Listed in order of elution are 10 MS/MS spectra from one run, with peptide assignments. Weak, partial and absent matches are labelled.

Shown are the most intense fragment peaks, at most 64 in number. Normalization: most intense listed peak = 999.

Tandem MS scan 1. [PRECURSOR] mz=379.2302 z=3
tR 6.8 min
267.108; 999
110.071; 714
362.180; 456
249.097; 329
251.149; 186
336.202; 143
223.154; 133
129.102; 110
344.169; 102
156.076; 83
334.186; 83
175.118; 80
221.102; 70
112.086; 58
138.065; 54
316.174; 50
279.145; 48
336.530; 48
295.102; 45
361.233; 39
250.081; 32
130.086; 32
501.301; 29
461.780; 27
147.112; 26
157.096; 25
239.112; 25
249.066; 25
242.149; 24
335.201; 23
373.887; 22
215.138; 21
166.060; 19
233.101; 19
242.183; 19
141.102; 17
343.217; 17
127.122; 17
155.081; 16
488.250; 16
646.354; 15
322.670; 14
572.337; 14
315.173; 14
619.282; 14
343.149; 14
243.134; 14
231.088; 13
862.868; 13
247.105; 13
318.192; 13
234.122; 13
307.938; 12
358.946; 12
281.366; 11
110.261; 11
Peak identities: no assignments
Peptide call: not identified

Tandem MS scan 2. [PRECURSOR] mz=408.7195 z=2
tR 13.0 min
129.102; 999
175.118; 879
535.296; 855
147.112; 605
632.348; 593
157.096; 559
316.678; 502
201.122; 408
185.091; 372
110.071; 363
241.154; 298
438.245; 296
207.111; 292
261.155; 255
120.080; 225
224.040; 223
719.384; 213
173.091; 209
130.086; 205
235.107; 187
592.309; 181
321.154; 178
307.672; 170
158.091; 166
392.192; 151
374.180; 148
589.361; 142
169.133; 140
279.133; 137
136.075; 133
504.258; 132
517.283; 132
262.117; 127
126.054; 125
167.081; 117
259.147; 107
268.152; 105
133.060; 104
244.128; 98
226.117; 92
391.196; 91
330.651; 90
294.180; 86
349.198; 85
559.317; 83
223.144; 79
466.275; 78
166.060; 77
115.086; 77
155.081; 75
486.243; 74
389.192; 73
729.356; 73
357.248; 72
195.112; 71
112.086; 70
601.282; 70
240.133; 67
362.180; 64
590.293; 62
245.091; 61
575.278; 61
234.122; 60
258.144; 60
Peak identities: no assignments
Peptide call: unidentified

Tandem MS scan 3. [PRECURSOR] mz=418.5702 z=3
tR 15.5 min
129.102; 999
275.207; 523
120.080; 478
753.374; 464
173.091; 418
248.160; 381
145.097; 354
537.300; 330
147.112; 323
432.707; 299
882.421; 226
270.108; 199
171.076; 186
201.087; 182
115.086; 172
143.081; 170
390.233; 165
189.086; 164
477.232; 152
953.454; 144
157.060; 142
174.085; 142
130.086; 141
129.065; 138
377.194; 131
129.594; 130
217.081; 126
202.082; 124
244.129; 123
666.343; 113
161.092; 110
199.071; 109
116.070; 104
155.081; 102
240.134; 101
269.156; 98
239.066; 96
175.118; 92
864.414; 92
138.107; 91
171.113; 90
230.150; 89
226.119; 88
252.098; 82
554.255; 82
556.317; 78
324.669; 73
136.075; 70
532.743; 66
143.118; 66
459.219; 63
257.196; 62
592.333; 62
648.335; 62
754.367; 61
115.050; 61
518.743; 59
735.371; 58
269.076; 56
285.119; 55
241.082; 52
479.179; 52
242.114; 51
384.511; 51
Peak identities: no assignments
Peptide call: unassigned
A peptide near this m/z would explain some peaks: NSTAESEFDKK, charge 3, m/z 419.20; its peaks: y1 (147.11) | b2 (202.08) | y2 (275.21) | y3 (390.23) | y4 (537.30) | y5 (666.34) | y6 (753.37) | y7 (882.42) | y8 (953.45)

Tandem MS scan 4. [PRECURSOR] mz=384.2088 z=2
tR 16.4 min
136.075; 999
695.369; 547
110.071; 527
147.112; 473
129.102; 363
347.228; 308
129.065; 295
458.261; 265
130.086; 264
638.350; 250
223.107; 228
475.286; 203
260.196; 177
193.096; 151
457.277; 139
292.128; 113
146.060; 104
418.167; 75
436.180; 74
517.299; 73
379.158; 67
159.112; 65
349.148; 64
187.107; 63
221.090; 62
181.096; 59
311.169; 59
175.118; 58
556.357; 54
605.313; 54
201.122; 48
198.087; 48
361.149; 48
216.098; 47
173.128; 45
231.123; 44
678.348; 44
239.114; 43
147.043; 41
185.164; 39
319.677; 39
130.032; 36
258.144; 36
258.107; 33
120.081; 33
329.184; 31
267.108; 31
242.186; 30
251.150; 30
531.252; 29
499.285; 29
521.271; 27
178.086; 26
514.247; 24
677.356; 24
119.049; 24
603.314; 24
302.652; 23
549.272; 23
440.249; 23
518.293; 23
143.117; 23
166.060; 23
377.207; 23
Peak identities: no assignments
Peptide call: unidentified
A peptide near this m/z would explain some peaks: AGYQSLK, charge 2, m/z 383.71; its peaks: b2 (129.07) | y1 (147.11) | y2 (260.20) | b3 (292.13) | y3 (347.23) | y4 (475.29) | y5 (638.35) | y6 (695.37)

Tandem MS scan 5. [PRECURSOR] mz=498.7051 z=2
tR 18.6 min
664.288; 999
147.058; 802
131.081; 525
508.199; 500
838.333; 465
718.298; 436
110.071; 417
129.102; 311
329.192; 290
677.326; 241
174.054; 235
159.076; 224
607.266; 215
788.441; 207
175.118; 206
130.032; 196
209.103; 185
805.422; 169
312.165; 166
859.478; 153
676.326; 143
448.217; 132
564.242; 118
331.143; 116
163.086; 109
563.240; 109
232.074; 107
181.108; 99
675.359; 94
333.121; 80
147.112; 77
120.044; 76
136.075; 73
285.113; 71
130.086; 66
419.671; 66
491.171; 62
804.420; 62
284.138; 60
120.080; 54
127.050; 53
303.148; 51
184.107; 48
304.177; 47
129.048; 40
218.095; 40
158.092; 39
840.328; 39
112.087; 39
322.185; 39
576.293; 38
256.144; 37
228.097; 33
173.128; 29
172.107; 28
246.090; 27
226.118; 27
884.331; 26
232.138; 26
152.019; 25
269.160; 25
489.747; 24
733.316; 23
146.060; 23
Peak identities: no assignments
Peptide call: not identified

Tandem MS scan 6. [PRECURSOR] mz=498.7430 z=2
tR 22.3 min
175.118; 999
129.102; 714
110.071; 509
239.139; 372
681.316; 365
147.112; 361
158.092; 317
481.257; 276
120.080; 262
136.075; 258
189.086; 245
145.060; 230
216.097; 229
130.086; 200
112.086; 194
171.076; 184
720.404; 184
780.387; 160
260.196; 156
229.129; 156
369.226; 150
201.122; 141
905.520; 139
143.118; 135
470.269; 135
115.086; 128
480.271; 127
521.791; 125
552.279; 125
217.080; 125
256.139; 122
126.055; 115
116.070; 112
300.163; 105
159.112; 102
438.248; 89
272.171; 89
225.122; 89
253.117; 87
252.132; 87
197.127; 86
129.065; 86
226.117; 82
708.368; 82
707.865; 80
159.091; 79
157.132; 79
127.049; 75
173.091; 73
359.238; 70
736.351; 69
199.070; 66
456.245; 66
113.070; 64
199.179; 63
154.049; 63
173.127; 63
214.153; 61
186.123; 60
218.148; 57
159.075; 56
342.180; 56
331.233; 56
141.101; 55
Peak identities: no assignments
Peptide call: no confident match

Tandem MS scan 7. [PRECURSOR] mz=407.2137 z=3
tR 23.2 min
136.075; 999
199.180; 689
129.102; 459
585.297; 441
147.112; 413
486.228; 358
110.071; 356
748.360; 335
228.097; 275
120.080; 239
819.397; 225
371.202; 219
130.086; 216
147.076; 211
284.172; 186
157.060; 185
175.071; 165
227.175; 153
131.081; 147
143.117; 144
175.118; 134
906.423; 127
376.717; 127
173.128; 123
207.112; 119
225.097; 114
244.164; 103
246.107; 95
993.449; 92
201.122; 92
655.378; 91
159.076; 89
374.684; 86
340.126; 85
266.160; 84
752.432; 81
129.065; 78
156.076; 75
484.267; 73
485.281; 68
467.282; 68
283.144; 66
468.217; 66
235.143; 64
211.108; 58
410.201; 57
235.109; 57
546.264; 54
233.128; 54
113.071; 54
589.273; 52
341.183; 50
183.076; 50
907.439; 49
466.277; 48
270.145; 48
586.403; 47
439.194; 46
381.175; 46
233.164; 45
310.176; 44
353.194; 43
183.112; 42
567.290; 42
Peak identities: no assignments
Peptide call: unidentified

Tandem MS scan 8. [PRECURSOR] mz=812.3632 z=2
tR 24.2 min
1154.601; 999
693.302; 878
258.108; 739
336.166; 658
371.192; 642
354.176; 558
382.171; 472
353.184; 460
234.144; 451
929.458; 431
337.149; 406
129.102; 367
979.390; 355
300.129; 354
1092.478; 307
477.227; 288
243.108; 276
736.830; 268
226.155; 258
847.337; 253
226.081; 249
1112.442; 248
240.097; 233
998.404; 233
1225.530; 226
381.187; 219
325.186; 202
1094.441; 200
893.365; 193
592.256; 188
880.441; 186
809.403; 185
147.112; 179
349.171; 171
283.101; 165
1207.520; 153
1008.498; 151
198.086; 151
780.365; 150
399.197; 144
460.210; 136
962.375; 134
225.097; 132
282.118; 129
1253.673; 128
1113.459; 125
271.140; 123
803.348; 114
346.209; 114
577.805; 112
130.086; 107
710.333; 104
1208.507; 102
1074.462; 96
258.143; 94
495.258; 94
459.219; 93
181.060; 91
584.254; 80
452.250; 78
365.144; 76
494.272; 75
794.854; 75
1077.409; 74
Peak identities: no assignments
Peptide call: unidentified

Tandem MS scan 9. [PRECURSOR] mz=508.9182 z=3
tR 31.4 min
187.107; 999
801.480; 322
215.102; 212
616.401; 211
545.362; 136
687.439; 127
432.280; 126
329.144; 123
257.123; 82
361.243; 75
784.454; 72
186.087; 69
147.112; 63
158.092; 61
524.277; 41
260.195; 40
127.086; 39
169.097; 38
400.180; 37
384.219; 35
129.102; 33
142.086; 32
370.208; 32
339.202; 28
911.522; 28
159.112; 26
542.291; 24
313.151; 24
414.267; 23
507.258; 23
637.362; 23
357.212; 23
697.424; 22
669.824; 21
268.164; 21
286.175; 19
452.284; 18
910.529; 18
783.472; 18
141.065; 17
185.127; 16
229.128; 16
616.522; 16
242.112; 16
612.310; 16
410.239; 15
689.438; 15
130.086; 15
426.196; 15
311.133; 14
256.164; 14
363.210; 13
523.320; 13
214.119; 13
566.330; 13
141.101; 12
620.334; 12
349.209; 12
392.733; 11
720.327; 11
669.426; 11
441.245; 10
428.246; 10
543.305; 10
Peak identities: no assignments
Peptide call: none found

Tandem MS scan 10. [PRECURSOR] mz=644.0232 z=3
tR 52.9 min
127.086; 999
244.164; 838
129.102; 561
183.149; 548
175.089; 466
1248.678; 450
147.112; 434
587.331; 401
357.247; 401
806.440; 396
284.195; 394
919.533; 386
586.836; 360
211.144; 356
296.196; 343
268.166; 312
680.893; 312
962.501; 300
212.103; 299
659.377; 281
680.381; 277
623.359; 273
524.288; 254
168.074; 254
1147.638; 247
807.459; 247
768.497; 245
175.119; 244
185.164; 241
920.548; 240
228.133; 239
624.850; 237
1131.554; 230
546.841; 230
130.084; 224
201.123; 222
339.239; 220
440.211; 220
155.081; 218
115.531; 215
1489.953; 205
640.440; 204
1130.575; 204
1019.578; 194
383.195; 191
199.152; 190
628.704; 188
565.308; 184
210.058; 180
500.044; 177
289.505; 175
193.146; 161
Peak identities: no assignments
Peptide call: none found

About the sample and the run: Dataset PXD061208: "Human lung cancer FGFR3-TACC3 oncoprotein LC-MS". Sample: Homo sapiens. For digestion, trypsin was used. The fragmentation method was HCD, and the measurements were made on Orbitrap Exploris 480.